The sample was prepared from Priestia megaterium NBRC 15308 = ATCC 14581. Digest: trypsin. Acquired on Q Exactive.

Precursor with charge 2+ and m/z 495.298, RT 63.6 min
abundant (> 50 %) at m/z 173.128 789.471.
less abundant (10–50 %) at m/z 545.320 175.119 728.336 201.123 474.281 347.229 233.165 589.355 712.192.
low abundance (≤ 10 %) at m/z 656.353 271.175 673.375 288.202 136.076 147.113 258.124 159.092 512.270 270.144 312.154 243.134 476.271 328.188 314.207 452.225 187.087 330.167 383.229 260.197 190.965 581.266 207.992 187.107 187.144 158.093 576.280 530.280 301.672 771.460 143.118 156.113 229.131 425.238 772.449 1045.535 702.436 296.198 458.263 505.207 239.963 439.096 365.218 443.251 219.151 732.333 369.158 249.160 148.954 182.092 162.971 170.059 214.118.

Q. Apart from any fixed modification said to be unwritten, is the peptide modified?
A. No, none to report.

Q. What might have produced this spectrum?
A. TVSILESLK, high

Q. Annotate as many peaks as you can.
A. 147.113 is y1, 173.128 is a2, 187.107 is int. VS, 201.123 is b2, 243.134 is int. LE, 260.197 is y2, 270.144 is b3-H2O, 296.198 is int. SIL-H2O, 312.154 is int. LES-H2O, 314.207 is int. SIL, 330.167 is int. LES, 347.229 is y3, 383.229 is b4-H2O, 443.251 is int. SILE, 458.263 is y4-H2O, 476.271 is y4, 589.355 is y5, 702.436 is y6, 771.460 is y7-H2O, 772.449 is y7-NH3, 789.471 is y7